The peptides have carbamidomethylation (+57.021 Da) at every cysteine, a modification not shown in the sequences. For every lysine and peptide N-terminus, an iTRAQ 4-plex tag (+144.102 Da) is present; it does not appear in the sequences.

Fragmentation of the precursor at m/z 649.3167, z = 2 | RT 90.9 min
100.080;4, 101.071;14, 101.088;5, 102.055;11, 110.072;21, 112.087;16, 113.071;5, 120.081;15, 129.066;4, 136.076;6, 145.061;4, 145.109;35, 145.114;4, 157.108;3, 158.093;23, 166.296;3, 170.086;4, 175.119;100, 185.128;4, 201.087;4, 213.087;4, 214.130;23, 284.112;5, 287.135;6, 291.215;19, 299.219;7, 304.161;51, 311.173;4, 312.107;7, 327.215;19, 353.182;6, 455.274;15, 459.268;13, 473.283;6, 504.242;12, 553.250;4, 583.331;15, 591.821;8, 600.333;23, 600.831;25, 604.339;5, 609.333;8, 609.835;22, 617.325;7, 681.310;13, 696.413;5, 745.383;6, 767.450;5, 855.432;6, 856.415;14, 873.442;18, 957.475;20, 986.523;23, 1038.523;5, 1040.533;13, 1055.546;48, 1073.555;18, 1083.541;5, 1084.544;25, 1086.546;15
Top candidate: S[Phospho]LQQLAEER
Certainty: 99%
Elemental formula: C48[13C]3H89N15[15N]O21P; Calculated mass: 1296.6197 Da; Explained intensity: 58%; Protein match: Spectrin alpha chain, non-erythrocytic 1 (Sptan1, P16546); Protein positions: 1217-1225; Protein's organism: Mus musculus; Neutral mass: 1296.619 Da; Order taken from the database: A6-E7
What each peak is: 175.119 y1 | 304.161 y2 | 504.242 y4 | 617.325 y5 | 745.383 y6 | 873.442 y7 | 986.523 y8 | 312.107 b1 | 553.250 b3 | 681.310 b4 | 157.108 y1-H2O | 158.093 y1-NH3 | 287.135 y2-NH3 | 855.432 y7-H2O | 856.415 y7-NH3 | 327.215 b2-H3PO4 | 455.274 b3-H3PO4 | 583.331 b4-H3PO4 | 696.413 b5-H3PO4 | 767.450 b6-H3PO4 | 284.112 a1 | 600.333 parent-H3PO4++ | 185.128 int(LA) | 201.087 int(AE) | 101.071 immonium Q | 102.055 immonium E | 112.087 immonium R-NH3 | 145.109 tag ion | 600.831 parent-H3PO4++ M+1

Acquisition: The sample is from Mus musculus. The sample: material: primary astrocytes; extract: singly phosphorylated peptides; fraction: 2. The peptides come from proteins digested with trypsin. What were the spectra measured on? Q Exactive.